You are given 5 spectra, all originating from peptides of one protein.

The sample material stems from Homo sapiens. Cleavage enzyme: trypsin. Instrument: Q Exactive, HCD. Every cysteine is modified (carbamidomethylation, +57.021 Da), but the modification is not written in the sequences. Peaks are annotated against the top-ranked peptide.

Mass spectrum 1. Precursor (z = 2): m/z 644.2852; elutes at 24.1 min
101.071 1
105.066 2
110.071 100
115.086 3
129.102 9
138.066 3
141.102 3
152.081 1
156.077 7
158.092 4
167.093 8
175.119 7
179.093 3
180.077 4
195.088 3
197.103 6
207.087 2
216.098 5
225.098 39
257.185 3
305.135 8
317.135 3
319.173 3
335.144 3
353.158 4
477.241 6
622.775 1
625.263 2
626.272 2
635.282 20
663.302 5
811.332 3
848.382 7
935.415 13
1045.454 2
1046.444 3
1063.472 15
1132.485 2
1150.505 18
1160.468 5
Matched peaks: imm. H (110.071); b2 (225.098); precursor-H2O^2 (635.282); y12 (1150.505); y11 (1063.472); y10 (935.415); y9 (848.382); y1 (175.119); a2 (197.103); y5 (477.241); y7 (663.302); internal-SQ (216.098); y1-NH3 (158.092); b3 (353.158); y3 (319.173); b3-H2O (335.144); b8 (811.332); y11-NH3 (1046.444); b2-H2O (207.087); y11-H2O (1045.454); b6 (625.263); y12-H2O (1132.485); imm. Q (101.071)
Leading candidate: HSQSGQGESAGSR, 99%

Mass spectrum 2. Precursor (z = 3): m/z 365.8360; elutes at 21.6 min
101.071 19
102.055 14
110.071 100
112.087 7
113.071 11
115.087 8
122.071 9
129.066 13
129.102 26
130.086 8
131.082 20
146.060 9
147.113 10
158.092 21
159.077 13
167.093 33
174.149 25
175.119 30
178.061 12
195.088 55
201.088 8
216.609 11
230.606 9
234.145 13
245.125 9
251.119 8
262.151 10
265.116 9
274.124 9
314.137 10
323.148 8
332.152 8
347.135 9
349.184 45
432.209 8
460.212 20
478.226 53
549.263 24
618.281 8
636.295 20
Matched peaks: imm. H (110.071); internal-GH (195.088); y4 (478.226); y3 (349.184); internal-GH-CO (167.093); y1 (175.119); y5 (549.263); y1-NH3 (158.092); internal-SA-CO (131.082); y4-H2O (460.212); y6 (636.295); a2 (101.071); imm. E (102.055); b2 (129.066); internal-SA (159.077); y2 (262.151); b6-H2O^2 (265.116); y2-NH3 (245.125); b5^2 (230.606); b6^2 (274.124); b4 (323.148); internal-AE (201.088); b7 (618.281); imm. R-NH3 (112.087)
Leading candidate: AGHGHSAESSR, 99%

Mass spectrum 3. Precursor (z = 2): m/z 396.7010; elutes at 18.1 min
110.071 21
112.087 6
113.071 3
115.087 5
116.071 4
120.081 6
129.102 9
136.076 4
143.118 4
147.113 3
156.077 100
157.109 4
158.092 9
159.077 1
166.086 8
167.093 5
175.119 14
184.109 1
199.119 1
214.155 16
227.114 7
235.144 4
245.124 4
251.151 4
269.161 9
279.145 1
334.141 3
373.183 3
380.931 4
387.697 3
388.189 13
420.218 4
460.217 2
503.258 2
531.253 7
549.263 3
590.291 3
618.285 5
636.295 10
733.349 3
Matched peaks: y1 (175.119); precursor-NH3^2 (388.189); y6 (636.295); y1-NH3 (158.092); b2-NH3 (227.114); b5 (531.253); imm. R-NH3 (112.087); b6 (618.285); y4 (420.218); y2-NH3 (245.124); y1-H2O (157.109); precursor-H2O^2 (387.697); a6 (590.291); y5 (549.263); b3 (373.183); a5 (503.258); b4 (460.217)
Leading candidate: RSESASR, 99%

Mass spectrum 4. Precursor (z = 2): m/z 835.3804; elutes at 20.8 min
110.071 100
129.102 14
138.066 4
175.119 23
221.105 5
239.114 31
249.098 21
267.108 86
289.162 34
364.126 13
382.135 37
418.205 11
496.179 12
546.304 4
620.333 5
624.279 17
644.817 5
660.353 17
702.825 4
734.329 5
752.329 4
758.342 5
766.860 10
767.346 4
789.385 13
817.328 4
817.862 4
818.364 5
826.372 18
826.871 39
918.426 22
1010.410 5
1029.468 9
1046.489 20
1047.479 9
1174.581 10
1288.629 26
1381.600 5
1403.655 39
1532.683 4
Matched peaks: imm. H (110.071); b2 (267.108); y11 (1403.655); precursor-NH3^2 (826.871); b3 (382.135); y2 (289.162); a2 (239.114); y10 (1288.629); y1 (175.119); y7 (918.426); b2-H2O (249.098); y8 (1046.489); precursor-H2O^2 (826.372); b5 (624.279); y5 (660.353); b3-H2O (364.126); y6 (789.385); b4 (496.179); y3 (418.205); y12^2 (766.860); y9 (1174.581); y8-NH3 (1029.468); b6-H2O (734.329); y12-NH3^2 (758.342); b11 (1381.600); b8 (1010.410); y10^2 (644.817); y4 (546.304); b6 (752.329); y12 (1532.683)
Leading candidate: HEDNKQEENKENR, 99%

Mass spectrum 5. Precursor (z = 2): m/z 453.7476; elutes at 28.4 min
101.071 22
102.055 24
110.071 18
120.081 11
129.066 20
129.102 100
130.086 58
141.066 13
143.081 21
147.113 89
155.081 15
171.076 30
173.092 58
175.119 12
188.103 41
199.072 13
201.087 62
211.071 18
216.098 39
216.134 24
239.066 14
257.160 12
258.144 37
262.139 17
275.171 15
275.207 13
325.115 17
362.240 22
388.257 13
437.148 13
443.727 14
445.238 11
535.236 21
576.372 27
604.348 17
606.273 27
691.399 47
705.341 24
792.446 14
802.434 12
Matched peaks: y1-H2O (129.102); y1 (147.113); y1-NH3 (130.086); y6 (691.399); a2 (188.103); b2 (216.098); y5 (576.372); y3 (362.240); y7 (792.446); y2 (275.207); b2-NH3 (199.072); precursor-NH3^2 (445.238)
Leading candidate: NTDTLSKK, 99%

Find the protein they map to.
Filaggrin (FLG, P20930).